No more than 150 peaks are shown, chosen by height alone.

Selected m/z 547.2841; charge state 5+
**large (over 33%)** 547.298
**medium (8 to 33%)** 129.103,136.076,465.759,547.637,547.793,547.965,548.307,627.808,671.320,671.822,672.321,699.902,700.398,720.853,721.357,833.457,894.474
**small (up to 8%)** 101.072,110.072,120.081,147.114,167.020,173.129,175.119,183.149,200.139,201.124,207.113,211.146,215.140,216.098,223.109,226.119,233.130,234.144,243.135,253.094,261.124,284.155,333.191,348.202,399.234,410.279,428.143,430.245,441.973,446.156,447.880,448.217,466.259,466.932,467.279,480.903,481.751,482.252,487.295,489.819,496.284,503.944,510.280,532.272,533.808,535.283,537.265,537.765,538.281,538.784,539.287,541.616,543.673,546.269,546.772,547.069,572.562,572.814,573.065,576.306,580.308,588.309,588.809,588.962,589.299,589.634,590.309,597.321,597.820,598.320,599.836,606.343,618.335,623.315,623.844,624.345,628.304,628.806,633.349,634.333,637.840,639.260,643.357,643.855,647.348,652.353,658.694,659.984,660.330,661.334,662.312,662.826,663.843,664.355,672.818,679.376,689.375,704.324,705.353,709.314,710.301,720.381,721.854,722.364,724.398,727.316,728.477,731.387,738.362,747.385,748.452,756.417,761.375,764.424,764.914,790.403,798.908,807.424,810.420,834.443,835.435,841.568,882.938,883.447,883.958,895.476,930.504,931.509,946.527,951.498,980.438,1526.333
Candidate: QSDDPLAKLPAGVVSYEEKEKDASR - near certain, 99%
PTMs: none; Elemental formula: C117H190N32O43; Monoisotopic mass: 2731.3665 Da; Error: +6.5 ppm; Intensity explained: 31%; Cleavages seen: 15 of 24; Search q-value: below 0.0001; Protein: MttA/Hcf106 family (DEACI_2413, A0A8S0Y377); Neutral mass: 2731.384 Da; Order not fixed by the main ion series: Q1-S2, P5-A7, K8-L9, P10-A11, Y16-E17, K21-D22, A23-S24
Ions assigned: 175.119 y1; 333.191 y3; 576.306 y5; 705.353 y6; 833.457 y7; 481.751 y8++; 627.808 y10++; 671.320 y11++; 447.880 y11+++; 720.853 y12++; 480.903 y12+++; 798.908 y14++; 882.938 y16++; 588.962 y16+++; 216.098 b2; 446.156 b4; 727.316 b7; 597.321 b12++; 537.265 y9-H2O++; 662.312 y11-H2O++; 761.375 y13-H2O++; 428.143 b4-H2O; 639.260 b6-NH3; 709.314 b7-H2O; 710.301 b7-NH3; 951.498 b9-NH3; 588.309 b12-H2O++; 637.840 b13-H2O++; 731.387 b15-NH3++; 101.072 a1; 543.673 precursor-H2O^5; 226.119 int(PAG); 410.279 int(PLAK); 136.076 imm. Y; 448.217 y11+++ iso1; 482.252 y8++ iso1; 537.765 y9-H2O++ iso1; 588.809 b12-H2O++ iso1; 589.299 y16+++ iso1; 589.634 y16+++ iso2; 597.820 b12++ iso1; 598.320 b12++ iso2; 628.304 y10++ iso1; 628.806 y10++ iso2; 671.822 y11++ iso1; 672.321 y11++ iso2; 672.818 y11++ iso3; 721.357 y12++ iso1; 721.854 y12++ iso2; 883.447 y16++ iso1

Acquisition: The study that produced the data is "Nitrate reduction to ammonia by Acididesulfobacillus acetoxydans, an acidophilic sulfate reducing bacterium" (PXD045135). organism=Acididesulfobacillus acetoxydans. The sample: strain: DSM 29876; material: cells; medium: anoxic basal medium with glycerol and yeast extract; time: mid-exponential phase; treatment: nitrate as electron acceptor (20 mM nitrate). The digestion used trypsin. The peptide ions were fragmented by HCD; the mass spectrometer was Orbitrap Exploris 480.